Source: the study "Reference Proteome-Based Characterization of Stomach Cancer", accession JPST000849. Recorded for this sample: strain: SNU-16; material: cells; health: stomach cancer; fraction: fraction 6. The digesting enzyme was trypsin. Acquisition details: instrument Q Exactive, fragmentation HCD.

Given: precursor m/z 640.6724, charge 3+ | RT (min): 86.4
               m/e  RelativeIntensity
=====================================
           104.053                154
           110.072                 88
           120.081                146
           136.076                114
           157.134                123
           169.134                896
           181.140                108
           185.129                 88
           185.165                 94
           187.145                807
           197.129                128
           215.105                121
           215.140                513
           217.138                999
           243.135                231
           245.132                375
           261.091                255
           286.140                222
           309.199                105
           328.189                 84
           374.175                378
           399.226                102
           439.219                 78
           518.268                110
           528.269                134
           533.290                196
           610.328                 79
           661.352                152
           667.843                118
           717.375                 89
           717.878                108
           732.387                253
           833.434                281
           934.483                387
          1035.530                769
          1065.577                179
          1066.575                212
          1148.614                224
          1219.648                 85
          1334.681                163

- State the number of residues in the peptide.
  The peptide has 17 residues.

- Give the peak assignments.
  181.140 -> y1+, 309.199 -> y2+, 533.290 -> y4+, 661.352 -> y5+, 732.387 -> y6+, 833.434 -> y7+, 934.483 -> y8+, 1035.530 -> y9+, 518.268 -> y9++, 1148.614 -> y10+, 1219.648 -> y11+, 610.328 -> y11++, 1334.681 -> y12+, 667.843 -> y12++, 717.375 -> y13++, 245.132 -> b2+, 374.175 -> b3+, 217.138 -> a2+, 157.134 -> internal AI-CO, 185.129 -> internal AI, 187.145 -> internal IT-CO, 197.129 -> internal IT-H2O, 215.105 -> internal VD, 215.140 -> internal IT, 243.135 -> internal EI, 261.091 -> internal ME, 286.140 -> internal VDA, 328.189 -> internal IVD, 399.226 -> internal IVDA, 104.053 -> Imm-M, 110.072 -> Imm-H, 717.878 -> y13++ iso1

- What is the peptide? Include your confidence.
  1. IMEIVDAITTTAQSHQR[Label:13C(6)]: confident

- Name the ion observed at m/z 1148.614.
  Peak at m/z 1148.614, assigned y10+: the last 10 residues (ITTTAQSHQR), charge 1+.